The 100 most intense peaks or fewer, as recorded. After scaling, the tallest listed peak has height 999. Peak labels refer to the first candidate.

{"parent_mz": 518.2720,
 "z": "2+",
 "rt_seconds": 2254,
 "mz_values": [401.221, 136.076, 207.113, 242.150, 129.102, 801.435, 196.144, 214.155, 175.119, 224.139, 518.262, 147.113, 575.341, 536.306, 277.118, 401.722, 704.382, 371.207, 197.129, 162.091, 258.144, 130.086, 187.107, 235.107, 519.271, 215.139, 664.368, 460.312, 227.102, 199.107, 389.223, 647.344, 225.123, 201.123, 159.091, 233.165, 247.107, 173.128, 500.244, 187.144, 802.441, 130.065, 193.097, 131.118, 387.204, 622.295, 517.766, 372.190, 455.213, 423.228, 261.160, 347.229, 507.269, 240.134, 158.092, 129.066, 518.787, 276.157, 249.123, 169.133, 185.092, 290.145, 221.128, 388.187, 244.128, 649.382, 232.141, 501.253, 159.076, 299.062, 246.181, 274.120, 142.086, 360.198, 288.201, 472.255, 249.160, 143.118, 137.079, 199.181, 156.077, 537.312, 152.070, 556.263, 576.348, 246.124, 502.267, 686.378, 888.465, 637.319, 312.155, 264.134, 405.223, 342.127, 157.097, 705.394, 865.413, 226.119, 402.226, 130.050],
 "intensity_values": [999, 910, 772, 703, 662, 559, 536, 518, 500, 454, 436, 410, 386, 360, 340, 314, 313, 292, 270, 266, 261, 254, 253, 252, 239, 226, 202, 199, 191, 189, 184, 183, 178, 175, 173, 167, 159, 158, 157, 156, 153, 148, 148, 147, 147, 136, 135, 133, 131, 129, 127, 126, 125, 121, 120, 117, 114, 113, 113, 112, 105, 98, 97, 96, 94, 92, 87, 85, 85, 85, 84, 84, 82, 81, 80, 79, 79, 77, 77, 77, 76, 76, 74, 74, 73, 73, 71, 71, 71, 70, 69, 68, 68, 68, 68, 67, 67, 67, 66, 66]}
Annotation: y1 at 147.113, y2 at 246.181, y3 at 347.229, y4 at 460.312, y5 at 575.341, y6 at 704.382, y7 at 801.435, y7++ at 401.221, y8 at 888.465, b2 at 235.107, y1-H2O at 129.102, y1-NH3 at 130.086, y6-H2O at 686.378, a2 at 207.113, internal-PED at 342.127, internal-PEDL at 455.213, internal-PEDLT at 556.263, y7++ M+1 at 401.722, y7++ M+2 at 402.226, y5 M+1 at 576.348, y7 M+1 at 802.441
Sequences that fit:
* FSPEDLTVK (confidence 99%)
PTMs: none | Molecular formula: C47H74N10O16 | Mass error: +1.0 ppm | Matched intensity: 31% | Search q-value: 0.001 | Source protein: Alpha-crystallin A chain (CRYAA, P02489) | Protein positions: 80-88 | Neutral mass: 1034.529 Da | Specificity: one end was not made by the enzyme | Residues the ladder does not order: none

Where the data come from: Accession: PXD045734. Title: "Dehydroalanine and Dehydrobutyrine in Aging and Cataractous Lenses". The sample comes from Homo sapiens. Sample conditions: material: lens fiber cells; extract: urea-insoluble fraction; lens region: outer nucleus. The peptides result from digestion with trypsin. Fragment spectra were generated by HCD and measured on Q Exactive.